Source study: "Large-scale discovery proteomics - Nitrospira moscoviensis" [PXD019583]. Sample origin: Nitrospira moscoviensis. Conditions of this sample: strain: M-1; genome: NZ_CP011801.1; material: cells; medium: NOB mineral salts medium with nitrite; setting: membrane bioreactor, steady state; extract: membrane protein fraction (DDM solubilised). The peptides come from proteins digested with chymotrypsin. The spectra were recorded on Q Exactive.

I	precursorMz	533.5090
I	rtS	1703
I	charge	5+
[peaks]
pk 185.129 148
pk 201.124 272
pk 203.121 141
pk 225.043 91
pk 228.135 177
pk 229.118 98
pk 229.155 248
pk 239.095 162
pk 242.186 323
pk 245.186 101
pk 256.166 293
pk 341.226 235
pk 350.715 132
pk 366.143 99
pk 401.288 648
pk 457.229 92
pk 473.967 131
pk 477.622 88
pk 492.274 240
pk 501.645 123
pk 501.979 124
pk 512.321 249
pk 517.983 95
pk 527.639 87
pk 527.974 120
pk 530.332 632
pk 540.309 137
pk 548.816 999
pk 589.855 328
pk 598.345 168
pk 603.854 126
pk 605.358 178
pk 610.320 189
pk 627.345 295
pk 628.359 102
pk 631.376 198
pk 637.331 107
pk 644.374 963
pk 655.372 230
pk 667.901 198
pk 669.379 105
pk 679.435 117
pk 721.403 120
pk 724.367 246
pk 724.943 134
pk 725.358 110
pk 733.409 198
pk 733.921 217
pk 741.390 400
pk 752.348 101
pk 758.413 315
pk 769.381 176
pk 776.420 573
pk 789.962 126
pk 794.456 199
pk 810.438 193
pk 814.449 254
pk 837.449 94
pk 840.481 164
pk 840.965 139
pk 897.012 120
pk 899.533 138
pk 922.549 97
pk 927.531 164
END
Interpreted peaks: y2 +LL = 245.186 | y3 +R = 401.288 | y4 +E = 530.332 | y5 +N = 644.374 | y6 +N = 758.413 | b2 +IK = 242.186 | b12++ = 667.901 | b14++ +IM = 789.962 | b16++ +VD = 897.012 | b16+++ = 598.345 | y4-H2O = 512.321 | y5-NH3 = 627.345 | y6-NH3 = 741.390
Match: IKALRPQIDKGNIMVDLNNERLL
Certainty: probable, 90%
Competing matches: n/a
Chemical formula: C116H203N35O34S
Precursor error: +5.0 ppm
Bonds covered: 9 of 22
Source protein: Putative Outer membrane protein, OmpA/MotB family (NITMOv2_0198, A0A0K2G6R5)
Precursor neutral mass: 2662.509 Da